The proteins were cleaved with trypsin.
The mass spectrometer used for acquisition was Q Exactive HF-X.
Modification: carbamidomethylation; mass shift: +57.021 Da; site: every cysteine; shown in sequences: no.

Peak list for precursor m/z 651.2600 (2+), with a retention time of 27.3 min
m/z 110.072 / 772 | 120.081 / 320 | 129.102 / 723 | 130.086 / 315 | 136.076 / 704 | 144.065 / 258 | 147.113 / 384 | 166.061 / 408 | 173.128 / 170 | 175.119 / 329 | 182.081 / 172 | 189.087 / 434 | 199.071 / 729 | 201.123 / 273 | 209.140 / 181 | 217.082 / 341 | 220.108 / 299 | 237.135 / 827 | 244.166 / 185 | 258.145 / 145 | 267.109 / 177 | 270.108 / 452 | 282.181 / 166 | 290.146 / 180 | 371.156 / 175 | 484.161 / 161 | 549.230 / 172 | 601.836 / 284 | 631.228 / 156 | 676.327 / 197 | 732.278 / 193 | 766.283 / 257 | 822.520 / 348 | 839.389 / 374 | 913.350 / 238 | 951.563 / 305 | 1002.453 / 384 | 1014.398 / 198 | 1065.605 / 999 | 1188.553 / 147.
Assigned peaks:
  182.081 y1
  549.230 y4
  766.283 y6
  913.350 y7
  1014.398 y8
  217.082 b2
  199.071 b2-H2O
  270.108 b3-H2O
  371.156 b4-H2O
  189.087 a2
  484.161 internal-GCHE
  110.072 immonium H
  120.081 immonium F
  136.076 immonium Y
Leading candidate: DTATFGCHETY
How sure: near certain, 99%
Alternatives: nothing close
Modified residues: only the fixed ones
Chemical formula: C55H76N14O21S
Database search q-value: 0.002
Measured neutral mass: 1300.505 Da
Peptide ends: one end was not made by the enzyme
Order not shown by the fragments: D1-T2, G6-C7, H8-T10